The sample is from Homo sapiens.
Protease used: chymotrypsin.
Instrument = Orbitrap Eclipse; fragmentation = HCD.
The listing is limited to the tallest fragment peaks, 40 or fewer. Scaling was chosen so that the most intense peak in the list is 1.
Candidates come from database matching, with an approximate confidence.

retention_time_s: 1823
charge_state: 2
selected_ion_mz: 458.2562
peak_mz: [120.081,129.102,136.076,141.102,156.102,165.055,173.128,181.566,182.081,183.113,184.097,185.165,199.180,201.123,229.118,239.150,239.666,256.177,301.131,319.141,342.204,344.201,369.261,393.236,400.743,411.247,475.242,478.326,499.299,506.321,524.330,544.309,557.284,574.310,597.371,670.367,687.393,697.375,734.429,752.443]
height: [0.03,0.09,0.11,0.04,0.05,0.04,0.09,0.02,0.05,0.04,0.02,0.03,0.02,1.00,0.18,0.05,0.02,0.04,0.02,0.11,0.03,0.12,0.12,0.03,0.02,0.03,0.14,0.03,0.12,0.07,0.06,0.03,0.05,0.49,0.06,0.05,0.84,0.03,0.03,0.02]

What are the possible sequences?
DIIVRHY 0.99

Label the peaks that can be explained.
136.076 -> imm. Y, 182.081 -> y(1), 201.123 -> a(2), 229.118 -> b(2), 256.177 -> int. VR, 301.131 -> y(2)-H2O, 319.141 -> y(2), 342.204 -> b(3), 344.201 -> y(5)^2, 369.261 -> int. IVR, 393.236 -> int. VRH, 400.743 -> y(6)^2, 475.242 -> y(3), 506.321 -> int. IVRH, 557.284 -> y(4)-NH3, 574.310 -> y(4), 597.371 -> b(5), 670.367 -> y(5)-NH3, 687.393 -> y(5), 734.429 -> b(6)